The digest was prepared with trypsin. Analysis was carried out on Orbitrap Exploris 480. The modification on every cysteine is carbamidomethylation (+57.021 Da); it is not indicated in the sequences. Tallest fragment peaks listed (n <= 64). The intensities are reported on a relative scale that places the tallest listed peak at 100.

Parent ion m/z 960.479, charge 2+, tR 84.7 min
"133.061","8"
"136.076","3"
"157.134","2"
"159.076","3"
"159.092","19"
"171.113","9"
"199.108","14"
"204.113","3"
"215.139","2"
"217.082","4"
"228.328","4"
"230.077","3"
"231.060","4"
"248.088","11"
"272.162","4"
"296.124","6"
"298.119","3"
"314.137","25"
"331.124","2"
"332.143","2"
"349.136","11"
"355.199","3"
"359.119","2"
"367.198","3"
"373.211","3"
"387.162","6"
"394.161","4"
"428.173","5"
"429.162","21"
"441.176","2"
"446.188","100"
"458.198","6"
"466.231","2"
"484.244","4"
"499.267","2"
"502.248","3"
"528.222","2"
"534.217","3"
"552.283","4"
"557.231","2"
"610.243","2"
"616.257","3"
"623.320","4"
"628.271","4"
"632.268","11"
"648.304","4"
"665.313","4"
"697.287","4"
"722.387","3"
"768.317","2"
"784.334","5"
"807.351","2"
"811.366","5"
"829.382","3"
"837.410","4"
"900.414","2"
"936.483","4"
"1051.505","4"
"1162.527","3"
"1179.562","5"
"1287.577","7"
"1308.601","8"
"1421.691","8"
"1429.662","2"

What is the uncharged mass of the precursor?
1918.943 Da, calculated as (m/z − 1.00728) × 2.

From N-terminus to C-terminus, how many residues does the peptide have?
Residues: 18.

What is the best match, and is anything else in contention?
AIWQLEQDVDVAGGAYGK - 99%

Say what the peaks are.
immonium Y (136.076) | a2 (157.134) | immonium W (159.092) | y3 (367.198) | b4 (499.267) | y6 (552.283) | y7 (623.320) | y8 (722.387) | y9 (837.410) | y10 (936.483) | y11 (1051.505) | y12-17 (1162.527) | y12 (1179.562) | y13 (1308.601) | y14 (1421.691)

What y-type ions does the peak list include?
y3, y6, y7, y8, y9, y10, y11, y12, y13 and y14.